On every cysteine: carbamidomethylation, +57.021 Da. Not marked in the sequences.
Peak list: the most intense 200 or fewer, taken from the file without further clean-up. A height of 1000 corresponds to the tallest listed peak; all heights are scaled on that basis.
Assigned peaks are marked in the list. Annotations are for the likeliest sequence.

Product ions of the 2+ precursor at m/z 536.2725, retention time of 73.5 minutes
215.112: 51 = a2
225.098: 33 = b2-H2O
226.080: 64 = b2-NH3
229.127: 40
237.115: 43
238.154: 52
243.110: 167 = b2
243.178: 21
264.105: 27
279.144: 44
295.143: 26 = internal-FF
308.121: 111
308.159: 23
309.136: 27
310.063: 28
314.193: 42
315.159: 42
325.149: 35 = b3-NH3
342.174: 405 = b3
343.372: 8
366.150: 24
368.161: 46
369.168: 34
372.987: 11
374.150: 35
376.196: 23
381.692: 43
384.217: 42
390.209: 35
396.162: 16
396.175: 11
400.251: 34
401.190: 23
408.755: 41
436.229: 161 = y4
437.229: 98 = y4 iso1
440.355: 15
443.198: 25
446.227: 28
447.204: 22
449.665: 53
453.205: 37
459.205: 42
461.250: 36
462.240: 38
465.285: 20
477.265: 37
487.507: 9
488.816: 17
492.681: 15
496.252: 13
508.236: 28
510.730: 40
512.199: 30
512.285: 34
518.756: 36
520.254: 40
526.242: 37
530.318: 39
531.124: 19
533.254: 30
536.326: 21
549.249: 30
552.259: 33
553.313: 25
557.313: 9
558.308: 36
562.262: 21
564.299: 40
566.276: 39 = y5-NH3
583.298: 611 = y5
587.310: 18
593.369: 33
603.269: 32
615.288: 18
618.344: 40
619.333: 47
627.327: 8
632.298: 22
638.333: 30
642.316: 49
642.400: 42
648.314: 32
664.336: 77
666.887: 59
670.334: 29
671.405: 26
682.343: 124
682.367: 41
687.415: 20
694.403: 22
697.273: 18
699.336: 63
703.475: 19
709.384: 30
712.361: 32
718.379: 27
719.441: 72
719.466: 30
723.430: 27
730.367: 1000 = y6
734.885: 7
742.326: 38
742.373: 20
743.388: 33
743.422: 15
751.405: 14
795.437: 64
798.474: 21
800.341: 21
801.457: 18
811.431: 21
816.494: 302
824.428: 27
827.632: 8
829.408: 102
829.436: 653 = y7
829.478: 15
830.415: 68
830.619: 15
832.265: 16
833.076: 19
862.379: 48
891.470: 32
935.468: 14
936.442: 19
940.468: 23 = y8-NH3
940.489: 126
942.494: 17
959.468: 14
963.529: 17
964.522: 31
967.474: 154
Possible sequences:
  NQVFFGFGR	0.99
Modified residues: none | Calculated mass: 1070.5298 Da | Precursor mass error: +0.6 ppm | Explained intensity: 44% | Cleavages seen: 4 of 8 | Measured neutral mass: 1070.530 Da

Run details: The biological source of the sample is Flavobacterium johnsoniae. Protein digestion was performed with trypsin. Acquired on timsTOF Pro.